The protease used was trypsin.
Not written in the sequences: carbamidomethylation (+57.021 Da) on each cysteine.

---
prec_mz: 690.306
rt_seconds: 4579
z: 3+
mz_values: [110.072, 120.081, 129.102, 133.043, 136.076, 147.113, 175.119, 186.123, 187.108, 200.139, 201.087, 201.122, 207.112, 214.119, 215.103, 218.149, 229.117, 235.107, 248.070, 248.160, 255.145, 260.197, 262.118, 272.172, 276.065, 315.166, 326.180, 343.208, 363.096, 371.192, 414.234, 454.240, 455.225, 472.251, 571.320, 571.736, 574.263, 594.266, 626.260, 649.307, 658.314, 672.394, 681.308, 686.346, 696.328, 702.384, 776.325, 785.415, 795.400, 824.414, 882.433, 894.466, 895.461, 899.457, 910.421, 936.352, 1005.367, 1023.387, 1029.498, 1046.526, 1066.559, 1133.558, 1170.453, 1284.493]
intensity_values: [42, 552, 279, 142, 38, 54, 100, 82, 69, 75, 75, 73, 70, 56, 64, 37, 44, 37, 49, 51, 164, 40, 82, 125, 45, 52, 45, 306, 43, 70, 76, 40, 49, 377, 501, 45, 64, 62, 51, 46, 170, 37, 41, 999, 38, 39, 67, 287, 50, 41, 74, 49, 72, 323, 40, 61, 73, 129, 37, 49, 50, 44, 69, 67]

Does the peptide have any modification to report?
Nope.

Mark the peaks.
175.119 (y1), 272.172 (y2), 343.208 (y3), 472.251 (y4), 571.320 (y5), 686.346 (y6), 785.415 (y7), 899.457 (y8), 1046.526 (y9), 1133.558 (y10), 200.139 (b2), 315.166 (b3), 414.234 (b4), 574.263 (b5), 776.325 (b7), 936.352 (b8), 1023.387 (b9), 1170.453 (b10), 1284.493 (b11), 255.145 (y2-NH3), 326.180 (y3-NH3), 454.240 (y4-H2O), 455.225 (y4-NH3), 882.433 (y8-NH3), 1029.498 (y9-NH3), 1005.367 (b9-H2O), 186.123 (int(NV-CO)), 187.108 (int(DV-CO)), 201.087 (int(EA)), 201.122 (int(VE-CO)), 207.112 (int(SF-CO)), 214.119 (int(NV)), 215.103 (int(DV)), 229.117 (int(VE)), 235.107 (int(SF)), 248.070 (int(SC)), 262.118 (int(FN)), 276.065 (int(CD)), 363.096 (int(CDS)), 120.081 (imm. F), 133.043 (imm. C(cam))

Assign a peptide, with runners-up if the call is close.
AKDVCDSCSFNVDVEAPR
Chance of being right: 98%

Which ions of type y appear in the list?
y1, y2, y3, y4, y5, y6, y7, y8, y9 and y10.

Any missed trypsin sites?
1, located after K2.

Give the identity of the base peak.
m/z 686.346: y6, the last 6 residues (DVEAPR), charge 1+.